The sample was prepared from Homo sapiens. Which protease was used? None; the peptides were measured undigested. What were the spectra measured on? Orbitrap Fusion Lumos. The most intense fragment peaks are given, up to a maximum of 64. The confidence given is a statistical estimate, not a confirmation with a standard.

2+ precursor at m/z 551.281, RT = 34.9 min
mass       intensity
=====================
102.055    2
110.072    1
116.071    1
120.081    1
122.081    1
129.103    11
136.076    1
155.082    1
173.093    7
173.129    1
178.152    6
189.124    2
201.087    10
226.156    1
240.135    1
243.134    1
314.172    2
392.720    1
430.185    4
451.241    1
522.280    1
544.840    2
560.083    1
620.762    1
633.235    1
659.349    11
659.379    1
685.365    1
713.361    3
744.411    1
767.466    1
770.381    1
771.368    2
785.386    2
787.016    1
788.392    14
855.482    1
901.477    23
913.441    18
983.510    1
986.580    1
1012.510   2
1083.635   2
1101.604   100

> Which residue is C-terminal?
Alanine (A).

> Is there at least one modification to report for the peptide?
No reportable modification.

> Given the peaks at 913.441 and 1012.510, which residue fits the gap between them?
The residue matching the gap of 99.069 is valine (V), residue mass 99.068.

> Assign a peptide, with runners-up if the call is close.
1. AELEGREQVA (prob. 99%)

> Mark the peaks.
102.055 E immonium; 173.093 a2; 189.124 y2; 201.087 b2; 314.172 b3; 451.241 y8^2; 659.349 y6; 770.381 y7-18; 771.368 y7-17; 785.386 b7; 788.392 y7; 901.477 y8; 913.441 b8; 1012.510 b9